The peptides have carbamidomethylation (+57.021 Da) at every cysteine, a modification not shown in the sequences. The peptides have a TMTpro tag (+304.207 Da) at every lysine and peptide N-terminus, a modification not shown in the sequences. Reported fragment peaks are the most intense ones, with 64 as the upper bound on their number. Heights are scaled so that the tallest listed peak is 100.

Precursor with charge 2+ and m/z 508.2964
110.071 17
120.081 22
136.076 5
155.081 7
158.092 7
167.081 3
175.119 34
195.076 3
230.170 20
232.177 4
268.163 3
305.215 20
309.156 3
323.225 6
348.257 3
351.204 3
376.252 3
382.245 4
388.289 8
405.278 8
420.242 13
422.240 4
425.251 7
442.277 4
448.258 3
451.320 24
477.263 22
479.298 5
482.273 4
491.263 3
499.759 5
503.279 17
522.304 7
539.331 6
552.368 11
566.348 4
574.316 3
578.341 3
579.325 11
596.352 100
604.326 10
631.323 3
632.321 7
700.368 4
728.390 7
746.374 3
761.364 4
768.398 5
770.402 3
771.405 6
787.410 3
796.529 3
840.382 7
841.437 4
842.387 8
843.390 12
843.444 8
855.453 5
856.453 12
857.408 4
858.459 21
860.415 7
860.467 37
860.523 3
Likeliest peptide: DGPPGLR (95%)
PTMs: only the fixed ones; Elemental formula: C38[13C]7H75N11[15N]2O13; Backbone bonds with an ion: 5 of 6; Protein: Collagen alpha-1(V) chain (Col5a1, O88207); Residues: 1050-1056
Marked peaks: [(158.092, "y(1)-NH3"), (175.119, "y(1)"), (268.163, "int. PGL"), (305.215, "cleaved tag"), (309.156, "int. GPPG"), (420.242, "b(1)"), (425.251, "y(4)-NH3"), (442.277, "y(4)"), (477.263, "b(2)"), (522.304, "y(5)-NH3"), (539.331, "y(5)"), (574.316, "b(3)"), (579.325, "y(6)-NH3"), (596.352, "y(6)"), (728.390, "b(5)")]

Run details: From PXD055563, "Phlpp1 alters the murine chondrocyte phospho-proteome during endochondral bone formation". Organism: Mus musculus. Recorded for this sample: material: chondrocytes; extract: total protein (unenriched); fraction: 08. The digesting enzyme was trypsin. The instrument used was Orbitrap Fusion Lumos.